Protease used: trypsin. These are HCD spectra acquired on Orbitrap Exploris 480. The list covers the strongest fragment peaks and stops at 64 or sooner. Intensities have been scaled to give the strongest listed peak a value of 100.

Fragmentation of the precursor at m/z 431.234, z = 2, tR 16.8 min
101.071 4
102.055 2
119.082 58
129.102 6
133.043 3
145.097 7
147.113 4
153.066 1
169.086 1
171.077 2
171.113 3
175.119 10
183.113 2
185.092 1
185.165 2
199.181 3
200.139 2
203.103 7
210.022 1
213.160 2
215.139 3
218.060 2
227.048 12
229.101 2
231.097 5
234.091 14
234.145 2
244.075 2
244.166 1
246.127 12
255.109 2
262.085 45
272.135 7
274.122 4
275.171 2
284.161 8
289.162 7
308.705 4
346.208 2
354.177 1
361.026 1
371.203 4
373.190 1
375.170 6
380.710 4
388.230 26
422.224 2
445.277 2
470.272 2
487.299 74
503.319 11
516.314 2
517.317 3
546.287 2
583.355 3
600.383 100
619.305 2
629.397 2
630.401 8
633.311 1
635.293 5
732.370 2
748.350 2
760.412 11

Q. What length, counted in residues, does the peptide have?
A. 7 amino acid residues.

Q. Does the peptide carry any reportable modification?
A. Yes, report carbamidomethylation on C2.

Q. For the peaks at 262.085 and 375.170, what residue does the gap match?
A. The residue mass of leucine or isoleucine (L/I) is 113.084, which matches the gap of 113.085.

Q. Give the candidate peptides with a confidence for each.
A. TC(cam)IVVNR [99%]

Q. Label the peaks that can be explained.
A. 133.043 imm C(cam), 175.119 y1, 185.165 int IV-CO, 213.160 int IV, 234.091 a2, 244.075 b2-H2O, 246.127 int C(cam)I-CO, 262.085 b2, 272.135 y2-NH3, 274.122 int C(cam)I, 289.162 y2, 371.203 y3-NH3, 373.190 int C(cam)IV, 375.170 b3, 380.710 y6(2+), 388.230 y3, 422.224 p-H2O(2+), 470.272 y4-NH3, 487.299 y4, 583.355 y5-NH3, 600.383 y5, 760.412 y6

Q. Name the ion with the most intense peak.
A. The ion observed at m/z 600.383 is y5. It represents the last 5 residues (IVVNR), charge 1+.

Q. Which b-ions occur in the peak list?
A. b2 and b3.

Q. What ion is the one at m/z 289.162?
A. The ion y2 accounts for m/z 289.162: the last 2 residues (NR), charge 1+.

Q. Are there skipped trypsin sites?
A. Missed sites: 0.